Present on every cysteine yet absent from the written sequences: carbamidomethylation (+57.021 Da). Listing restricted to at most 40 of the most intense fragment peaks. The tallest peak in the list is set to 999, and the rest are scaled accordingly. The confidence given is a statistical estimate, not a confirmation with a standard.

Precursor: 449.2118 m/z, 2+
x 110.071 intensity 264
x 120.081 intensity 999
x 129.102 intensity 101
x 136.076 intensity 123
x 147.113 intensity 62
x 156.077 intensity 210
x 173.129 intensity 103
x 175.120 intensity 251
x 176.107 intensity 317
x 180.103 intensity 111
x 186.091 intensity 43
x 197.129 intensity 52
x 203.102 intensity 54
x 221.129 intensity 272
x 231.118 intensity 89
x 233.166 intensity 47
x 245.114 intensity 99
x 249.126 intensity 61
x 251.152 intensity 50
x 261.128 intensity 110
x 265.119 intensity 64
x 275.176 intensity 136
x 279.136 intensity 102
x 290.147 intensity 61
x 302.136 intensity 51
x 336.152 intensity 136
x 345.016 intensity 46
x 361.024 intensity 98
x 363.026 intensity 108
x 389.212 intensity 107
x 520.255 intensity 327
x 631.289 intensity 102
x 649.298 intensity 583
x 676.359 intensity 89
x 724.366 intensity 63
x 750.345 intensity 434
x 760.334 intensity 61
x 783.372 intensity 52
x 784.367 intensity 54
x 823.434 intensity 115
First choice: FTEMVDR
Match probability: 99%
Alternatives: none found
Mass error: +3.2 ppm | Matched intensity: 53% | Bond coverage: 6 of 6 | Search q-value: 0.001 | Precursor neutral mass: 896.409 Da
Identified fragments: 120.081 is imm(F); 649.298 is y5; 750.345 is y6; 520.255 is y4; 221.129 is a2; 175.120 is y1; 389.212 is y3; 631.289 is y5-H2O; 231.118 is int(MV); 249.126 is b2; 290.147 is y2

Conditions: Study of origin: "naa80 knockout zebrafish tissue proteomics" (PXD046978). Organism(s): Danio rerio. The sample: material: gut; genotype: wild type. Digestion: trypsin. Fragmentation was carried out by HCD, with Orbitrap Exploris 480 as the instrument.